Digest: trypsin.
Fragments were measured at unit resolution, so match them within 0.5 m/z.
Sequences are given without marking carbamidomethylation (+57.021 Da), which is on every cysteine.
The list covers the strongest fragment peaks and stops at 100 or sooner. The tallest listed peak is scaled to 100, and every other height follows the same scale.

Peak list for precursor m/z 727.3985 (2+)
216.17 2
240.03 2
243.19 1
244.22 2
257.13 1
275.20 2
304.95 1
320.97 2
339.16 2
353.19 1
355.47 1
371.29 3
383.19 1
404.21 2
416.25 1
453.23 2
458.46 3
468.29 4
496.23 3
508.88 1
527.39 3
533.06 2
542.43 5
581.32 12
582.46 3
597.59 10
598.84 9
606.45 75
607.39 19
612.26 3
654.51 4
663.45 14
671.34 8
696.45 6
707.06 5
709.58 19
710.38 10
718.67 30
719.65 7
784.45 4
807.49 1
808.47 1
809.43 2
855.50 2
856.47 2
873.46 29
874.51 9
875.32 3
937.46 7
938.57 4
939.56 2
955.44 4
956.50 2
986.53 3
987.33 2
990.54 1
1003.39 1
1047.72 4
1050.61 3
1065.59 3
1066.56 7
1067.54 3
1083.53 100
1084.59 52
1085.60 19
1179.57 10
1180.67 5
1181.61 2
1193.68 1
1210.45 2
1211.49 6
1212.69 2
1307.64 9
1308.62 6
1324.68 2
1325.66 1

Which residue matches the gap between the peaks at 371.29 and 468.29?
The match is proline (P): gap 97.00, residue mass 97.05.

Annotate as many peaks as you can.
1083.53 (y9); 606.45 (y10^2); 1084.59 (y9 13C); 718.67 (prec-H2O^2); 873.46 (y7); 581.32 (b5); 1179.57 (b10); 1307.64 (b11); 874.51 (y7 13C); 1066.56 (y9-NH3); 1308.62 (b11 13C); 1180.67 (b10 13C); 542.43 (y9^2); 468.29 (b4); 1065.59 (y9-H2O); 371.29 (b3); 1067.54 (y9-NH3 13C); 1050.61 (b9); 986.53 (y8); 582.46 (b5 13C); 404.21 (y3); 855.50 (y7-H2O); 275.20 (y2); 353.19 (b3-H2O)

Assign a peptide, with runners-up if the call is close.
- LEKPLPENEEKK (confidence 0.99)

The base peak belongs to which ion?
Ion: y9. m/z: 1083.53. Corresponds to the last 9 residues (PLPENEEKK), charge 1+.

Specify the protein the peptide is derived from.
Remodeling and spacing factor 1 (RSF1, Q96T23), residues 295 to 306.

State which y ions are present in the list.
y2, y3, y7, y8, y9 and y10.